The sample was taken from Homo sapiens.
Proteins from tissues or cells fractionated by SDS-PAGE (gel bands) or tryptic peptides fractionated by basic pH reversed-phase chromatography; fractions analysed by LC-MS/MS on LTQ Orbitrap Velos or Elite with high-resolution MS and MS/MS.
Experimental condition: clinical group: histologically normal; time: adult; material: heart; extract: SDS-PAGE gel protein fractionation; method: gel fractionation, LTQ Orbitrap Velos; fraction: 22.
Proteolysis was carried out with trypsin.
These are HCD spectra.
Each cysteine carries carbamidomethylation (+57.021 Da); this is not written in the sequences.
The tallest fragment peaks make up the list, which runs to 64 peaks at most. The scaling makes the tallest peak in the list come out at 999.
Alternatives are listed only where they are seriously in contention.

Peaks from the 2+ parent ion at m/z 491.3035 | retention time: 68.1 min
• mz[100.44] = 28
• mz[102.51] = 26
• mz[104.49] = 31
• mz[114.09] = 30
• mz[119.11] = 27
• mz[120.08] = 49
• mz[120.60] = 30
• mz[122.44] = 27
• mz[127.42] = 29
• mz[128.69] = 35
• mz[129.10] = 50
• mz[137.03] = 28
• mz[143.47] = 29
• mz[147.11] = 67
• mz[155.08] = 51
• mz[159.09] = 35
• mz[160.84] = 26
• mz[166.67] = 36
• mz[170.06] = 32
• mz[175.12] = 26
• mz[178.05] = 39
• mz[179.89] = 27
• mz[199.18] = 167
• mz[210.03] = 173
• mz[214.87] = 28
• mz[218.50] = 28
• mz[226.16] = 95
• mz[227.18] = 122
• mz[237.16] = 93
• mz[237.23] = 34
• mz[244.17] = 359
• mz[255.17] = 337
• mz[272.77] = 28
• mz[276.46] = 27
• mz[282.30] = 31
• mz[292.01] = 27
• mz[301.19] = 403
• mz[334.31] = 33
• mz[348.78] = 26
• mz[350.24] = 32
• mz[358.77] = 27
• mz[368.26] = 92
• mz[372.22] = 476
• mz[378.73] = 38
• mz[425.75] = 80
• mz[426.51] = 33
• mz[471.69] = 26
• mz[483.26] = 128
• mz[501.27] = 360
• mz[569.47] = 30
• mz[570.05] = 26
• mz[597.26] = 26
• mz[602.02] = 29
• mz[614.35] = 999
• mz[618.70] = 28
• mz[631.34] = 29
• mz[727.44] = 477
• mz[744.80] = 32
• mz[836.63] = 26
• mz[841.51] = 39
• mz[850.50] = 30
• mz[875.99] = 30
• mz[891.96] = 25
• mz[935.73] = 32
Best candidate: (+42.01)-VLLLEAGPK (prob. 99%)
Modified residues: acetylation on the N-terminus
Elemental formula: C46H80N10O13
Theoretical neutral mass: 980.5906 Da
Protein: Choline dehydrogenase, mitochondrial (CHDH, Q8NE62)
Order taken from the database: V1-L2
Matched peaks:
• mz[100.44] = 28 = none
• mz[102.51] = 26 = none
• mz[104.49] = 31 = none
• mz[114.09] = 30 = a1
• mz[119.11] = 27 = none
• mz[120.08] = 49 = none
• mz[120.60] = 30 = none
• mz[122.44] = 27 = none
• mz[127.42] = 29 = none
• mz[128.69] = 35 = none
• mz[129.10] = 50 = y1-H2O
• mz[137.03] = 28 = none
• mz[143.47] = 29 = none
• mz[147.11] = 67 = y1
• mz[155.08] = 51 = int GP
• mz[159.09] = 35 = none
• mz[160.84] = 26 = none
• mz[166.67] = 36 = none
• mz[170.06] = 32 = none
• mz[175.12] = 26 = none
• mz[178.05] = 39 = none
• mz[179.89] = 27 = none
• mz[199.18] = 167 = none
• mz[210.03] = 173 = none
• mz[214.87] = 28 = none
• mz[218.50] = 28 = none
• mz[226.16] = 95 = y2-H2O
• mz[227.18] = 122 = a2
• mz[237.16] = 93 = b2-H2O
• mz[237.23] = 34 = none
• mz[244.17] = 359 = y2
• mz[255.17] = 337 = b2
• mz[272.77] = 28 = none
• mz[276.46] = 27 = none
• mz[282.30] = 31 = none
• mz[292.01] = 27 = none
• mz[301.19] = 403 = y3
• mz[334.31] = 33 = none
• mz[348.78] = 26 = none
• mz[350.24] = 32 = b3-H2O
• mz[358.77] = 27 = none
• mz[368.26] = 92 = b3
• mz[372.22] = 476 = y4
• mz[378.73] = 38 = none
• mz[425.75] = 80 = none
• mz[426.51] = 33 = none
• mz[471.69] = 26 = none
• mz[483.26] = 128 = y5-H2O
• mz[501.27] = 360 = y5
• mz[569.47] = 30 = none
• mz[570.05] = 26 = none
• mz[597.26] = 26 = none
• mz[602.02] = 29 = none
• mz[614.35] = 999 = y6
• mz[618.70] = 28 = none
• mz[631.34] = 29 = none
• mz[727.44] = 477 = y7
• mz[744.80] = 32 = none
• mz[836.63] = 26 = none
• mz[841.51] = 39 = none
• mz[850.50] = 30 = none
• mz[875.99] = 30 = none
• mz[891.96] = 25 = none
• mz[935.73] = 32 = none